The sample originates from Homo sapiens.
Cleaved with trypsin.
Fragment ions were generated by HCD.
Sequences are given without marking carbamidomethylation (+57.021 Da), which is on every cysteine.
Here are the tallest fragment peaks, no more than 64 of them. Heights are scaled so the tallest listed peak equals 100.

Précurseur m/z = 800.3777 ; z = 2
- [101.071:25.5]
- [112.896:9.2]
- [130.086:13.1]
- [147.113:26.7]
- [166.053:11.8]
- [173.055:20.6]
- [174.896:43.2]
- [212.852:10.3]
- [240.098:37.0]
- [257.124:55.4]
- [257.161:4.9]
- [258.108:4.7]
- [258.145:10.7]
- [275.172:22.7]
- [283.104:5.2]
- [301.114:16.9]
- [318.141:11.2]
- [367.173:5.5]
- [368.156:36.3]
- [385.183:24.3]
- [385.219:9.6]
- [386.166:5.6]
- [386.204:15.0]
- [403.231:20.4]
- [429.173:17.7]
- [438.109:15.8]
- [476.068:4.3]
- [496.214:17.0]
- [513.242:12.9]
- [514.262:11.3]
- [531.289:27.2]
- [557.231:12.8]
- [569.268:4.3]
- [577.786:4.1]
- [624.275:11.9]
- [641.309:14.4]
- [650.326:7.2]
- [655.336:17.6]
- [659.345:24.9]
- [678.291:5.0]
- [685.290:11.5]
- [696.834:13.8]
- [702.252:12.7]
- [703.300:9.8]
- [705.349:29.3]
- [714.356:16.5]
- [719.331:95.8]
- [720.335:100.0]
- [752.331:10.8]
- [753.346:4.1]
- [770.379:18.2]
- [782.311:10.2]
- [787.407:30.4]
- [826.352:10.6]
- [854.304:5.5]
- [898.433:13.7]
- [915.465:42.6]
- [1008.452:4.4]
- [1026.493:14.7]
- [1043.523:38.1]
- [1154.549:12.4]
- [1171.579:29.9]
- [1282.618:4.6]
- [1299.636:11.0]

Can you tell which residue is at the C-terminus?
Lysine, symbol K.

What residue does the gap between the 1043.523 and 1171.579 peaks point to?
Gap 128.056: glutamine (Q), residue mass 128.059.

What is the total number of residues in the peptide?
The peptide has 12 residues.

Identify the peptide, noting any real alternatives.
[+43.0058]-EQQQQQQQQQQK
Assignment confidence: 99%

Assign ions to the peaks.
imm(Q) 101.071 | y1-NH3+ 130.086 | y1+ 147.113 | b1+ 173.055 | int(QQ) 257.124 | y2-H2O+ 257.161 | y2-NH3+ 258.145 | y2+ 275.172 | b2-H2O+ 283.104 | b2+ 301.114 | int(QQQ) 385.183 | y3-H2O+ 385.219 | y3-NH3+ 386.204 | y3+ 403.231 | b3+ 429.173 | int(QQQQ) 513.242 | y4-NH3+ 514.262 | y4+ 531.289 | b4+ 557.231 | y9-NH3++ 577.786 | y10++ 650.326 | y5+ 659.345 | b5+ 685.290 | y11++ 714.356 | y6-NH3+ 770.379 | y6+ 787.407 | y7-NH3+ 898.433 | y7+ 915.465 | y8-NH3+ 1026.493 | y8+ 1043.523 | y9-NH3+ 1154.549 | y9+ 1171.579 | y10-NH3+ 1282.618 | y10+ 1299.636